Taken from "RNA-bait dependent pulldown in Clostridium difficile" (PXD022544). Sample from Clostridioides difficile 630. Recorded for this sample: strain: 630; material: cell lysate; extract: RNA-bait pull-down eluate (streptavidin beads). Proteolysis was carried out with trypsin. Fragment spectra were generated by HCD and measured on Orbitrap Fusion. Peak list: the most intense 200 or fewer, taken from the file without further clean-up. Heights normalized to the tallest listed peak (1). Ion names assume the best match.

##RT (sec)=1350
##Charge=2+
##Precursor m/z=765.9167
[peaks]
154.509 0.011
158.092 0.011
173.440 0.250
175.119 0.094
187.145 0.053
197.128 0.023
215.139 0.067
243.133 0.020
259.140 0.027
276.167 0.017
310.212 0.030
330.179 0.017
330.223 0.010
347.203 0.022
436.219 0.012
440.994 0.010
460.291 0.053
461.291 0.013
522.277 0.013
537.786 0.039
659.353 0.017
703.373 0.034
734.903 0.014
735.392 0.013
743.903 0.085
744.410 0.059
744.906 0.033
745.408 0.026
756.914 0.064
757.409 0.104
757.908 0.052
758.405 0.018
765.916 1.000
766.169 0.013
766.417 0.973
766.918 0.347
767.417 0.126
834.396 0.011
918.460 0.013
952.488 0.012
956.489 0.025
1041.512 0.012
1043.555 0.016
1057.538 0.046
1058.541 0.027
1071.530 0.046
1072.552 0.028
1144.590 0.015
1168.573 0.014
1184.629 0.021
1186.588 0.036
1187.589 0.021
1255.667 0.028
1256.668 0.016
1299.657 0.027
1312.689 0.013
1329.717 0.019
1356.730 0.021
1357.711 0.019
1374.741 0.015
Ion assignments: y1 +R at 175.12; y2 +T at 276.17; y3 +A at 347.20; y4 +I at 460.29; y6 +NE at 703.37; y9(2+) +TNR at 537.79; b2 +LT at 215.14; b10 at 1184.63; b11 +A at 1255.67; y1-NH3 at 158.09; y2-NH3 at 259.14; y3-NH3 at 330.18; y8-NH3 at 956.49; y9-NH3 at 1057.54; y10-NH3 at 1186.59; y11-NH3 at 1299.66; b2-H2O at 197.13; b3-H2O at 310.21; a2 at 187.15; precursor-H2O(2+) at 756.91; precursor-NH3(2+) at 757.41; precursor(2+) at 765.92; int. LE at 243.13; y4 M+1 at 461.29; precursor-NH3(2+) M+1 at 757.91; precursor-NH3(2+) M+2 at 758.41; precursor(2+) M+1 at 766.42; precursor(2+) M+2 at 766.92; precursor(2+) M+3 at 767.42; y9-NH3 M+1 at 1058.54; y10-NH3 M+1 at 1187.59; b11 M+1 at 1256.67
ID: LTLETNRNEIATR - confident
Calculated monoisotopic mass: 1529.8162 Da
Explained intensity: 81%
Protein: Transcription termination factor Rho (rho, Q180Y6)